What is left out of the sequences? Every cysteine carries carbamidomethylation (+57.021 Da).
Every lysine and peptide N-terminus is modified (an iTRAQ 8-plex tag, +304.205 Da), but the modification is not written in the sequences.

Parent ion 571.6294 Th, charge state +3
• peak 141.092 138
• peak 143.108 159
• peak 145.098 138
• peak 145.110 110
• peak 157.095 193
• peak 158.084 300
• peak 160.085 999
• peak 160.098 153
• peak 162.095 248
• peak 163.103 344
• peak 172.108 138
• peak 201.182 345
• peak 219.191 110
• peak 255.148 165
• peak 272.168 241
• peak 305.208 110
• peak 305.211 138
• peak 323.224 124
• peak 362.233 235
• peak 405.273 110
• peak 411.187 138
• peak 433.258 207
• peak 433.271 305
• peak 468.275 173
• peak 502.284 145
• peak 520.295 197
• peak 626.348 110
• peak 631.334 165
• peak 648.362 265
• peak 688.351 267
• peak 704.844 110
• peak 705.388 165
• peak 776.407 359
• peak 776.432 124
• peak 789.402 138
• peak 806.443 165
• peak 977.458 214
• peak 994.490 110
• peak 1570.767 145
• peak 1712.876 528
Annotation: 255.148: y2-17 | 272.168: y2 | 305.211: cleaved tag | 362.233: b1 | 405.273: a2 | 433.271: b2 | 468.275: y4-17 | 502.284: b3-18 | 520.295: b3 | 631.334: b4-17 | 648.362: b4 | 688.351: y6-17 | 705.388: y6 | 776.432: b6 | 789.402: y7-17 | 977.458: y9-17 | 994.490: y9 | 1712.876: parent
Proposed peptides: {"GASQAGMTGYGRPR": "99%"}
PTMs: only the fixed ones | Formula: C64[13C]7H117N24[15N]O22S | Mass error: -3.9 ppm | Matched intensity: 43% | Backbone bonds with an ion: 8 of 13 | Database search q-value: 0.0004 | Protein's organism: Mus musculus | Residues the ladder does not order: M7-T8, G9-R12, P13-R14

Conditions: Sample origin: Mus musculus. Sample conditions: material: cultured fibroblast cells; time: 24 h treatment; medium: DMEM with 10% fetal bovine serum; mixed in run: normal NIH-3T3 and Ras-transformed NIH-3T3 cells treated with vehicle (DMSO), geldanamycin, PU-H71 or pochoxime A. Cleaved with trypsin. The instrument was TripleTOF 5600.